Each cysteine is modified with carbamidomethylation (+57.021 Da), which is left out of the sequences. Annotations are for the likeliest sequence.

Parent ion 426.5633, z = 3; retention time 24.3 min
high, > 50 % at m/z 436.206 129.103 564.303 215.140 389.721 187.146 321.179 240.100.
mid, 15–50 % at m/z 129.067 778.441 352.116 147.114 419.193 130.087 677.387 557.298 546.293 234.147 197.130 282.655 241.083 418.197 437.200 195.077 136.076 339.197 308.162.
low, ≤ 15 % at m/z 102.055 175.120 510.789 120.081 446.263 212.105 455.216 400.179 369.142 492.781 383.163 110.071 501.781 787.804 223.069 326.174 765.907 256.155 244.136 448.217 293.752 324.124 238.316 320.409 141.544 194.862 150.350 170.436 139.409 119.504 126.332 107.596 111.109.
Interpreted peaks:
a1 102.055
y1-H2O 129.103
y1-NH3 130.087
y1 147.114
internal-IT-CO 187.146
internal-IT-H2O 197.130
internal-IT 215.140
y2 234.147
b2-H2O 240.100
b2-NH3 241.083
y5++ 282.655
y3 321.179
y6++ 339.197
b3-H2O 369.142
y7++ 389.721
y4-H2O 418.197
y4 436.206
y8++ 446.263
y9-H2O++ 501.781
y9++ 510.789
y5-H2O 546.293
y5 564.303
y6 677.387
y7 778.441
Candidate: EQEITIKN[Deamidated]SSK
Est. probability: 99%
Mods: deamidation on N8; Chemical formula: C53H92N14O22; Theoretical neutral mass: 1276.6511 Da; Intensity explained: 67%; Bonds covered: 9 of 10

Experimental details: The protease here was trypsin. Instrument: Orbitrap Fusion Lumos, HCD.